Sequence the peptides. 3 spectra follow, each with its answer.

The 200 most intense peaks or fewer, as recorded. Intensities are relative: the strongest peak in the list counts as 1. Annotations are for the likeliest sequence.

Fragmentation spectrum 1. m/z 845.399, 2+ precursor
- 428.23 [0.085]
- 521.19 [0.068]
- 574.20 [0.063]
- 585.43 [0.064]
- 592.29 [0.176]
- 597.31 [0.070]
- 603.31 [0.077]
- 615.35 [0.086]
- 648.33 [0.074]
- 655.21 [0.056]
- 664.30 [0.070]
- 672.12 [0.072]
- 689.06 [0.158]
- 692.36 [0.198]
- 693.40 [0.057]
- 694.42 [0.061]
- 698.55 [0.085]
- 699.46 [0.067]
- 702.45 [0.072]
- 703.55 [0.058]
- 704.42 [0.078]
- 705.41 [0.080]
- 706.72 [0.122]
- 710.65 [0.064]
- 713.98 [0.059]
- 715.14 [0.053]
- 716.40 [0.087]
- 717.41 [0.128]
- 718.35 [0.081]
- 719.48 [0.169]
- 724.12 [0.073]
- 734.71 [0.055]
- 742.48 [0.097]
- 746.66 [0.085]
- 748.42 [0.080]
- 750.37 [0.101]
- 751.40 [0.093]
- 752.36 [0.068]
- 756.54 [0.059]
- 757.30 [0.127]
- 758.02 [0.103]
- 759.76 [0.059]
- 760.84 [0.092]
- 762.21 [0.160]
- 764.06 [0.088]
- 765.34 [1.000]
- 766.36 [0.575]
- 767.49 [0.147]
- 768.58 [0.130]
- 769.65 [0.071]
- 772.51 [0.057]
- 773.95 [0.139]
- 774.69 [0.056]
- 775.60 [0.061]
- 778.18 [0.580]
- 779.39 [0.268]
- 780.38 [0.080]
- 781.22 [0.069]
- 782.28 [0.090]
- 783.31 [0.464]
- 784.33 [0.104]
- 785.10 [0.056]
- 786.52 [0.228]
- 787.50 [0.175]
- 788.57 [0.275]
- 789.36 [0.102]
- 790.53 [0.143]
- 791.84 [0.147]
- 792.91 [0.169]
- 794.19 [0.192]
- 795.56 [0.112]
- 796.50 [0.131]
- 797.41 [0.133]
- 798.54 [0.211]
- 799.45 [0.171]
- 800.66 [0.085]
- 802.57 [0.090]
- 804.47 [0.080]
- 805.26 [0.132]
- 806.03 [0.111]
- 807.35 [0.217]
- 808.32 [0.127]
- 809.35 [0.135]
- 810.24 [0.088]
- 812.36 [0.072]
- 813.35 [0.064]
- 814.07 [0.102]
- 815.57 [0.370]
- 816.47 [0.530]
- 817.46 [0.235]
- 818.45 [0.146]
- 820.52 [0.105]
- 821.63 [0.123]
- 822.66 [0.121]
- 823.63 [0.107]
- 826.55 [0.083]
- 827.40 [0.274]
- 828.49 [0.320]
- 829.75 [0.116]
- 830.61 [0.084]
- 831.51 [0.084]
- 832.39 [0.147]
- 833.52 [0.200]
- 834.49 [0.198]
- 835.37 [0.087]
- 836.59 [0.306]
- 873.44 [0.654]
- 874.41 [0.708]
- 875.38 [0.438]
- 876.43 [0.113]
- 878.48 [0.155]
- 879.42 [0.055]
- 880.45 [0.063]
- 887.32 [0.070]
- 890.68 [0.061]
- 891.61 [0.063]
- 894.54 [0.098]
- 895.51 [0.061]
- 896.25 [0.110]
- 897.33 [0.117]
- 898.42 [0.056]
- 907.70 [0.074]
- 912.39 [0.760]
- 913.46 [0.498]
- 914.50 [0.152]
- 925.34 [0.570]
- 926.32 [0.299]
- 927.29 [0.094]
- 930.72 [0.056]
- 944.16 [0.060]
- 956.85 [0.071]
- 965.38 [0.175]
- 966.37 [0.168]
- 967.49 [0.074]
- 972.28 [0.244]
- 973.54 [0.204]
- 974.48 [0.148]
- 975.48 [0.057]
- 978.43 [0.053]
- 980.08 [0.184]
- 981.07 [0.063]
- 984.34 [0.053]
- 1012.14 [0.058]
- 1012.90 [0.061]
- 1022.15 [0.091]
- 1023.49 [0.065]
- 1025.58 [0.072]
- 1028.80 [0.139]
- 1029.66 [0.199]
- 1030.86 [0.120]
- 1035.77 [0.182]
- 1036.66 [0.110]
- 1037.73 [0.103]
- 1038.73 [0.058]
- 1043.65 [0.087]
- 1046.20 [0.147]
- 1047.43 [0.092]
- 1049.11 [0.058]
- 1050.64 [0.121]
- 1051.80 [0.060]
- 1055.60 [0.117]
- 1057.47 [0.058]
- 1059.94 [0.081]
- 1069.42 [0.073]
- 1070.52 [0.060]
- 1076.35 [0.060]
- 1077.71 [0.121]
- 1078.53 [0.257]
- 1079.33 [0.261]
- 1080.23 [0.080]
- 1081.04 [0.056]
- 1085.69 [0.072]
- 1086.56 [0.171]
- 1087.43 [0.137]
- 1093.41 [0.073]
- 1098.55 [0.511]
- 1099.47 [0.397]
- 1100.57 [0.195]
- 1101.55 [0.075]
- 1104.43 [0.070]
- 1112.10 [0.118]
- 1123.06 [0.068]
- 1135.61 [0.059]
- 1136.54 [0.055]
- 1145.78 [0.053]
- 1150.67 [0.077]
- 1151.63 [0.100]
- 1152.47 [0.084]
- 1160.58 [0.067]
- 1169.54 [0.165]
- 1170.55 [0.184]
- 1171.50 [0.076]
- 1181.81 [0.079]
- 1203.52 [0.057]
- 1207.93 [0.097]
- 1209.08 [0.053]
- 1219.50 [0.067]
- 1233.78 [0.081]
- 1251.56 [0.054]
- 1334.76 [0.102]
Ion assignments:
765.34	y7
912.39	y8
778.18	b6
766.36	y7 M+1
925.34	b7
1098.55	y9
913.46	y8 M+1
1099.47	y9 M+1
836.59	precursor-H2O++
926.32	b7 M+1
592.29	b5
1169.54	y10
1093.41	b9
597.31	y5
521.19	b4
574.20	b5-H2O
1251.56	b11
Putative peptide: YDLEAWFPASATYR (90%)
Mods: none | Monoisotopic mass: 1688.7835 Da | Cleavages seen: 6 of 13 | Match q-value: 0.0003

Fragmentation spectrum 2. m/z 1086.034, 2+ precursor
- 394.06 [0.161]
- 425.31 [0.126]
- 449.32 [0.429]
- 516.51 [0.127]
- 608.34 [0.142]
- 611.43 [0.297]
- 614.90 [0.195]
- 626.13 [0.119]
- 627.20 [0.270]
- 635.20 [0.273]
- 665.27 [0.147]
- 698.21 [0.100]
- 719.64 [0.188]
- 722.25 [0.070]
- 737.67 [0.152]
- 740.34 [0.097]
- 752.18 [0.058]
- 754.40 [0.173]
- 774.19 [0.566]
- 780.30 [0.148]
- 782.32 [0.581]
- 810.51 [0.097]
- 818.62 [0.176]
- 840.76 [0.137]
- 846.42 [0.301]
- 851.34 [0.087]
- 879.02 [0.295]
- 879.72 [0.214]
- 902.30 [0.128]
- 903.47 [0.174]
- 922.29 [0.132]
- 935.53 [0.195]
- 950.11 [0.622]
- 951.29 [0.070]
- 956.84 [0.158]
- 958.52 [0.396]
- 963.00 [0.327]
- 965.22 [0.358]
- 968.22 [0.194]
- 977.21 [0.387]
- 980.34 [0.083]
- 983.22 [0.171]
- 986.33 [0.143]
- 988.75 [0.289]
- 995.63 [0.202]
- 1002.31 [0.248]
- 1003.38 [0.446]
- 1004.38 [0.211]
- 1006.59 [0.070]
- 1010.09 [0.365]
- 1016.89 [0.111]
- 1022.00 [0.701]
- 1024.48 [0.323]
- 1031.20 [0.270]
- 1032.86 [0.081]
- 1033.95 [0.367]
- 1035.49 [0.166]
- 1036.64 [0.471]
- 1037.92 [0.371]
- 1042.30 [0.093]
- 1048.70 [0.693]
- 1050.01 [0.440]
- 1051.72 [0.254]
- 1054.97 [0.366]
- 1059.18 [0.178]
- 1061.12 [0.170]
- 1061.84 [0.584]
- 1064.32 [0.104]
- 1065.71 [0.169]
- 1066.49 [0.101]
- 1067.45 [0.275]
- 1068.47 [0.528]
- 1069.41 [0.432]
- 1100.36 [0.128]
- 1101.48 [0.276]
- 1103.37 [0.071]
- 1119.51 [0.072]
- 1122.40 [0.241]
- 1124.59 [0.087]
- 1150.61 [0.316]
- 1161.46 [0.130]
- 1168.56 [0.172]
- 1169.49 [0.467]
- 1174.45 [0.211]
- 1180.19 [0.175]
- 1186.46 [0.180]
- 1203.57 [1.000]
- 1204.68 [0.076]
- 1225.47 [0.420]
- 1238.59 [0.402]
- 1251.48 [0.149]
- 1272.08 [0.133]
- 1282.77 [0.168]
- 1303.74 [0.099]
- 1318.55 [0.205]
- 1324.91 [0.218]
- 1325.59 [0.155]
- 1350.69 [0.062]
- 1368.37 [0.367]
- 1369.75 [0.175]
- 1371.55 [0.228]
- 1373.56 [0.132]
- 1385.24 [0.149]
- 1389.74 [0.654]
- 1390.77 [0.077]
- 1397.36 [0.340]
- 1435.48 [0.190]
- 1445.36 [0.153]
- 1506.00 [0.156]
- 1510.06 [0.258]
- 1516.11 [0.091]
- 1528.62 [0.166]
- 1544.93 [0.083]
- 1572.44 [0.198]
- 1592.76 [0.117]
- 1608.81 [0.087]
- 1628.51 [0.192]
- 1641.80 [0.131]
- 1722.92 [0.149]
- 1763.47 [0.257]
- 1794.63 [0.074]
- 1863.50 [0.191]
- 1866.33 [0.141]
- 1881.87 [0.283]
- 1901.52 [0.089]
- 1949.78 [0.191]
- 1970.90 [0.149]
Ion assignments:
1203.57	y13
1389.74	y15
782.32	b6
774.19	y8
1036.64	y20++
1003.38	y11
449.32	y5
879.02	y18++
627.20	b5-H2O
1004.38	y11 M+1
968.22	b8
1949.78	b19-H2O
754.40	a6
1168.56	b10
1251.48	b11-H2O
1722.92	b16
902.30	y10
851.34	b7-H2O
1390.77	y15 M+1
1204.68	y13 M+1
Putative peptide: VEWTEHSVTVTGAPIDASSGK (99%)
Mods: none | Monoisotopic mass: 2170.0542 Da | Cleavages seen: 8 of 20 | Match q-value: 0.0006

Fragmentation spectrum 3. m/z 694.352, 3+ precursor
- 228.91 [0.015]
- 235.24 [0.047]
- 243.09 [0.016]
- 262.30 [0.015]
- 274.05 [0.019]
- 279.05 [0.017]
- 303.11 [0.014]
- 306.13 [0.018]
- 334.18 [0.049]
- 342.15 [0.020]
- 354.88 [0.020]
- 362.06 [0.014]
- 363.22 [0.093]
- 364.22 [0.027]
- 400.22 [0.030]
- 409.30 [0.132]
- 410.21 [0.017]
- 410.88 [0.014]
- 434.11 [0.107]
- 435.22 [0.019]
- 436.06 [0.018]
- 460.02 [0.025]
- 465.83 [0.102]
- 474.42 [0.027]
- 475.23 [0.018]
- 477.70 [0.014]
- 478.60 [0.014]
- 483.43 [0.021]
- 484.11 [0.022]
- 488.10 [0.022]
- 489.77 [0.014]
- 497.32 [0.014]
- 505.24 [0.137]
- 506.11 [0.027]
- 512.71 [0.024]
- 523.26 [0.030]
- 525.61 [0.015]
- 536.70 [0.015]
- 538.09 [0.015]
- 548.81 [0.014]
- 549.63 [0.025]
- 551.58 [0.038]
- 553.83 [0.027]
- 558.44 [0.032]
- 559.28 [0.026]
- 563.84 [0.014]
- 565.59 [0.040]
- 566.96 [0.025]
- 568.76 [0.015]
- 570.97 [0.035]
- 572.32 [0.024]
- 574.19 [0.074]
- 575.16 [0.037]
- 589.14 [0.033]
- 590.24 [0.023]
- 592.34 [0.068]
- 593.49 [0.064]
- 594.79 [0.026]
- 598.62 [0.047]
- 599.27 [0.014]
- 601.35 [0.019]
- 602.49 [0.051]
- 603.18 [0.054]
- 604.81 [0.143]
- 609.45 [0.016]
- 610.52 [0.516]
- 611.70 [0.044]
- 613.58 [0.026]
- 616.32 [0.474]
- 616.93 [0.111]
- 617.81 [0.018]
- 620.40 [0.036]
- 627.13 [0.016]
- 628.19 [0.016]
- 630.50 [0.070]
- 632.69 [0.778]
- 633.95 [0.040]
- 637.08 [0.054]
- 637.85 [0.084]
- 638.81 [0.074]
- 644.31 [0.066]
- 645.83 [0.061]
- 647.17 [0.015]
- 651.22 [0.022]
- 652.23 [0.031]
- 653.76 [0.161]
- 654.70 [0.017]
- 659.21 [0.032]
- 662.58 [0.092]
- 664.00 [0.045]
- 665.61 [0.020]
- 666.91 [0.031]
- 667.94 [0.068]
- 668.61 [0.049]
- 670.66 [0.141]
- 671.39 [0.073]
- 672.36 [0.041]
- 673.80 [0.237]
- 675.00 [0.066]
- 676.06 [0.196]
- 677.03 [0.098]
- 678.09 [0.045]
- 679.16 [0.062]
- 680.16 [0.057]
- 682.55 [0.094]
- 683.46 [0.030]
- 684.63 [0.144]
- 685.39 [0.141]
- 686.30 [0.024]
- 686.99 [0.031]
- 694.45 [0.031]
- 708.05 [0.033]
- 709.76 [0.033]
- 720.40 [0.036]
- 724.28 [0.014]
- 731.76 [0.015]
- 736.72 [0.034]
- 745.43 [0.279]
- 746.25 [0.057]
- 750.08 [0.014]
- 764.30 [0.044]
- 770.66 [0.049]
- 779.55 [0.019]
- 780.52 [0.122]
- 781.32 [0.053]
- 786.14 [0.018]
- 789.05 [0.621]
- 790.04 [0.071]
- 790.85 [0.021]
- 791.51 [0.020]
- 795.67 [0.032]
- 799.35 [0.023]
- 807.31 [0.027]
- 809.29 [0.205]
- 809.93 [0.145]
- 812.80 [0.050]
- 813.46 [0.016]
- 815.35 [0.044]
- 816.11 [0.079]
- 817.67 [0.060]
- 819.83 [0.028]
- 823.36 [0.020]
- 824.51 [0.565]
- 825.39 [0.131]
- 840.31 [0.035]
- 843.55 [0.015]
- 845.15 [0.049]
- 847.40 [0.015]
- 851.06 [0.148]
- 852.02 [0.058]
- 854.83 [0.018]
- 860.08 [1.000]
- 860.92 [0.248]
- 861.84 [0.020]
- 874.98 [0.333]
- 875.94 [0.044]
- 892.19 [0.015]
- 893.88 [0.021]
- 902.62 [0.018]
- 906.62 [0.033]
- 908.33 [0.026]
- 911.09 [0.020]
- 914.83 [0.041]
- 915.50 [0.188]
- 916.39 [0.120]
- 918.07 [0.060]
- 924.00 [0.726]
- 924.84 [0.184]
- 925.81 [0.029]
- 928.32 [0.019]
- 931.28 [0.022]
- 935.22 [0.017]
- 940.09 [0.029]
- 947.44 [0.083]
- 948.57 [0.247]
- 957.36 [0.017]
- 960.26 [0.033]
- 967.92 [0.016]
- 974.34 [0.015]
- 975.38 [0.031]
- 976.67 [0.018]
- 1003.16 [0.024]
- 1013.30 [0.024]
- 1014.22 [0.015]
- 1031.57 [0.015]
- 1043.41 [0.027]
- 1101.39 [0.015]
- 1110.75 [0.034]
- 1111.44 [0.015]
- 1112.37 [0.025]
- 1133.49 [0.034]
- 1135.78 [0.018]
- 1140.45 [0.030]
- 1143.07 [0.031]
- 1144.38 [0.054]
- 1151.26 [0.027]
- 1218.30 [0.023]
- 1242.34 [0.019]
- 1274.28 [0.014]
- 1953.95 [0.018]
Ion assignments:
860.08	y17++
632.69	b13++
924.00	y18++
789.05	y15++
824.51	y16++
610.52	y18-H2O+++
616.32	y18+++
745.43	y14++
851.06	y17-H2O++
670.66	y19+++
505.24	b5
409.30	y7++
780.52	b16++
434.11	b4
465.83	y8++
363.22	b3
637.85	y12++
592.34	b6
602.49	y11++
235.24	b2
720.40	y6
506.11	b5 M+1
364.22	b3 M+1
807.31	b8
435.22	b4 M+1
Putative peptide: AYQAASNTAGTDLPPTHPIR (99%)
Mods: none | Monoisotopic mass: 2080.0338 Da | Cleavages seen: 12 of 19 | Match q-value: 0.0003

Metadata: Sample species: Ceratopteris richardii. The digestion used trypsin. Data acquired on Orbitrap Fusion. Fragments were measured at unit resolution, so match them within 0.5 m/z.